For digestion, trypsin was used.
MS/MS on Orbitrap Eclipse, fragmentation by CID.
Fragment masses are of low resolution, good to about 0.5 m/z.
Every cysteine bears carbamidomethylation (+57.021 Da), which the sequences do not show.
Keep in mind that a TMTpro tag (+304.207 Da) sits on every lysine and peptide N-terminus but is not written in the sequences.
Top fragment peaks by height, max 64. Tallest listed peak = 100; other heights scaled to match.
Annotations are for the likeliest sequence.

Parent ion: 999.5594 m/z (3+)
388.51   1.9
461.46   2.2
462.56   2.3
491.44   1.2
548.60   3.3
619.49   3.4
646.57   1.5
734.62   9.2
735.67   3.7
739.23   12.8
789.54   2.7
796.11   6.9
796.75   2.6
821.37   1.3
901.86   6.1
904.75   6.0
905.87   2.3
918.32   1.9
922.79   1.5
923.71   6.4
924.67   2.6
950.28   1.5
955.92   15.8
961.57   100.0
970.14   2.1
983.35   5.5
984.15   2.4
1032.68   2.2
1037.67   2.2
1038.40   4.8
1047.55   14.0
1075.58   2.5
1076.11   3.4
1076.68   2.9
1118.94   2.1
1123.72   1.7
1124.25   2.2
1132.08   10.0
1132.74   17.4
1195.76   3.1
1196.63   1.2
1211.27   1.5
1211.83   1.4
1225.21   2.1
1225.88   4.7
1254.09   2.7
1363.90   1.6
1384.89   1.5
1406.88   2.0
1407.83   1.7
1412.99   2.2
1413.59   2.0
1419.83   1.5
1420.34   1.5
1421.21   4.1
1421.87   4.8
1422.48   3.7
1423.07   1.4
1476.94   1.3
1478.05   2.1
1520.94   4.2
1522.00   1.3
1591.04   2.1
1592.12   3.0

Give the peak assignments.
961.57 (b16(3+)); 1047.55 (b12(2+)); 739.23 (b7(2+)); 1132.08 (b14(2+)); 734.62 (y3); 796.11 (b8(2+)); 923.71 (b2); 901.86 (b10(2+)); 904.75 (y5); 983.35 (b11(2+)); 1520.94 (y10); 735.67 (y3 isotope); 548.60 (y2); 1195.76 (y7); 1254.09 (y16(2+)); 924.67 (b2 isotope); 905.87 (y5 isotope); 462.56 (b2(2+)); 1037.67 (y15(2+)); 1032.68 (y6); 1591.04 (b8); 1225.21 (b15(2+)); 1406.88 (y9); 1407.83 (y9 isotope); 1476.94 (b7); 1522.00 (y10 isotope); 1196.63 (y7 isotope); 491.44 (b1)

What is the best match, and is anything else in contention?
#1 WKPPMIDNPNYQGIWKP - 0.99

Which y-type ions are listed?
y2, y3, y5, y6, y7, y9, y10, y15 and y16.

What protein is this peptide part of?
Calnexin (Canx, P35564), residues 384 to 400.

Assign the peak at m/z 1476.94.
At m/z 1476.94: b7, corresponding to the first 7 residues (WKPPMID), charge 1+.